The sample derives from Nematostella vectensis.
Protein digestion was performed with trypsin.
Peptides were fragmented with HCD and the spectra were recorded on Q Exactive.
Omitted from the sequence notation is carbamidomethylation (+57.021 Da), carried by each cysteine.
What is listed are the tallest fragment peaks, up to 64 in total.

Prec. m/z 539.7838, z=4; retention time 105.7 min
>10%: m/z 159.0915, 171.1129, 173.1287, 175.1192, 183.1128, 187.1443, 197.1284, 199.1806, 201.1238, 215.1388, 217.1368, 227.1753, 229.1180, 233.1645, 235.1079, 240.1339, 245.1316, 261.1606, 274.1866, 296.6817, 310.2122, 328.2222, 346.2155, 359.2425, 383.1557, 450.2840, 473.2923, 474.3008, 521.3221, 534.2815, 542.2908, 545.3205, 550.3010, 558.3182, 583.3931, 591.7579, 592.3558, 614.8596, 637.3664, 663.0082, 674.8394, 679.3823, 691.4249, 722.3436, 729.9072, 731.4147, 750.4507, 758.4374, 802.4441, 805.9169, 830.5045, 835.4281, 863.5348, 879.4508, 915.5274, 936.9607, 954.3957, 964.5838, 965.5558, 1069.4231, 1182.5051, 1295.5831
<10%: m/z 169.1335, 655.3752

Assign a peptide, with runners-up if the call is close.
AVLDFYRQEDDIVAAFKR (near certain)

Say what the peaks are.
mz,ion
175.1192,y1
450.2840,y3
521.3221,y4
261.1606,y4 2+
592.3558,y5
296.6817,y5 2+
691.4249,y6
346.2155,y6 2+
805.9169,y13 2+
879.4508,y14 2+
936.9607,y15 2+
171.1129,b2

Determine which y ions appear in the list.
y1, y3, y4, y5, y6, y13, y14 and y15.